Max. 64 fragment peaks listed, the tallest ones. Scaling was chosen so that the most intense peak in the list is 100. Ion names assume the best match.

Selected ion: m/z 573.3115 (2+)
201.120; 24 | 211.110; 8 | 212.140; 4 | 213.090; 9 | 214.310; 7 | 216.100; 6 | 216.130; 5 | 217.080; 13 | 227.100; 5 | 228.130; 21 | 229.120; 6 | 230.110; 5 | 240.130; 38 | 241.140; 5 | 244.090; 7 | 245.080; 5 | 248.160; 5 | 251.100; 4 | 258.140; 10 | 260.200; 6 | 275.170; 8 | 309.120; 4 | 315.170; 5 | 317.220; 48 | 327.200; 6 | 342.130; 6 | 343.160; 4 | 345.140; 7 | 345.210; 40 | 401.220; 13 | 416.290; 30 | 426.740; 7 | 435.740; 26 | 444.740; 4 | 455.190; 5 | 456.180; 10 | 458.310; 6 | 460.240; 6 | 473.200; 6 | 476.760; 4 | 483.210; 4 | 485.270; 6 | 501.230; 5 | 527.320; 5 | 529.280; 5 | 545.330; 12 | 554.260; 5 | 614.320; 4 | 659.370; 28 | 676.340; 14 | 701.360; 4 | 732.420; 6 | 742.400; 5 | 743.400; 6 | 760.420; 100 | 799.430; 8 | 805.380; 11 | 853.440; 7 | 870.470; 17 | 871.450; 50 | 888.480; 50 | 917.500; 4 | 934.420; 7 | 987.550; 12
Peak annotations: internal EV-H2O = 211.110; internal TN = 216.100; internal EV = 229.120; b3-H2O = 240.130; b3 = 258.140; y2 = 260.200; y3 = 317.220; internal NEV = 343.160; internal TNE = 345.140; y4 = 416.290; y8-H2O^2+ = 435.740; y8^2+ = 444.740; internal QTNE = 473.200; y9-H2O^2+ = 485.270; y5-H2O = 527.320; y10-NH3^2+ = 529.280; y5 = 545.330; y6 = 659.370; y7-H2O = 742.400; y7-NH3 = 743.400; y7 = 760.420; y8-H2O = 870.470; y8-NH3 = 871.450; y8 = 888.480; y9 = 987.550
Best candidate: ASVQTNEVGLK [0.99]
PTMs: none
Chemical formula: C48H84N14O18
Calculated mass: 1144.6088 Da
Precursor error: -0.3 ppm
Matched intensity: 61%
Backbone bonds with an ion: 8 of 10
Species: Rattus norvegicus

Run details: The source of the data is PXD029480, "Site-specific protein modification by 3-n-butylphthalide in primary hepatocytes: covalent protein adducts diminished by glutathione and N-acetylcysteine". In terms of species, the sample is from Rattus norvegicus. Protein cleavage by trypsin. Which instrument? Q Exactive HF-X.